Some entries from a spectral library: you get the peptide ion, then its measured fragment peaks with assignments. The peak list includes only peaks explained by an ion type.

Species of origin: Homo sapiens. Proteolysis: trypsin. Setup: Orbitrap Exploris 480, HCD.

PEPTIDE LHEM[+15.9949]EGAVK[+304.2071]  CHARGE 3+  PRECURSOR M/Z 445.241
110.071;11 imm(H)
187.071;3 int. EG
251.150;14 b2
267.108;3 int. HE
275.697;3 y2(2+)
305.214;7 whole tag
328.638;6 b5(2+)
357.149;5 b6(2+)
380.192;14 b3
451.319;100 y1
527.227;9 b4
550.387;22 y2
621.424;3 y3
649.293;5 b6-CH4SO
656.269;4 b5
695.280;3 b6-H2O
713.291;16 b6
720.330;8 b7-CH4SO
756.333;8 a7
784.328;13 b7
Assignment confidence: 0.99

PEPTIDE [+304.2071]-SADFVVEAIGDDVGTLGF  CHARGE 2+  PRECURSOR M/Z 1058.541
120.081;13 imm(F)
166.086;4 y1
171.113;4 int. IG
223.107;6 y2
229.118;15 int. VE
286.139;4 int. IGD
288.082;5 int. GDD
300.155;5 int. VEA
305.214;4 whole tag
329.181;4 int. GTLG
387.149;4 int. GDDV
392.246;4 b1
401.166;8 int. IGDD
578.309;23 b3
697.385;4 a4
725.378;47 b4
796.450;8 a5
824.445;100 b5
923.513;42 b6
1052.556;43 b7
1123.594;53 b8
1236.679;14 b9
1523.754;8 b12
Assignment confidence: 0.99

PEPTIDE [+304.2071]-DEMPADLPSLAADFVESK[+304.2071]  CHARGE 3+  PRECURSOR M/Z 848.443
120.081;51 imm(F)
167.081;25 int. PS-H2O
185.092;14 int. PS
201.123;7 int. SL
280.165;18 int. LPS-H2O
284.123;29 int. PAD
298.176;16 int. LPS
305.214;24 whole tag
369.212;12 int. PSLA
420.240;7 b1
451.319;53 y1
538.351;41 y2
549.283;11 b2
555.275;17 int. PSLAAD
649.382;7 y3-H2O
667.393;47 y3
680.323;72 b3
766.462;25 y4
913.529;14 y5
963.439;100 b6
1028.556;12 y6
1076.523;81 b7
1099.596;13 y7
1170.631;7 y8
1242.601;8 b9-H2O
Assignment confidence: 0.99

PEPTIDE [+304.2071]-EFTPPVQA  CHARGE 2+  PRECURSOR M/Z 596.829
120.080;9 imm(F)
169.133;10 int. PV-CO
195.112;4 int. PP
197.128;5 int. PV
200.103;43 y2-H2O
201.087;32 y2-NH3
218.113;12 y2
294.181;8 int. PPV
305.214;8 whole tag
325.187;8 int. PVQ
406.262;5 a1
414.233;3 y4
422.239;15 int. PPVQ
434.256;23 b1
494.260;3 y5-NH3
511.287;16 y5
553.331;9 a2
581.324;38 b2
654.377;19 a3
664.362;47 b3-H2O
682.372;100 b3
779.422;4 b4
947.549;4 a6
975.543;4 b6
Assignment confidence: 0.98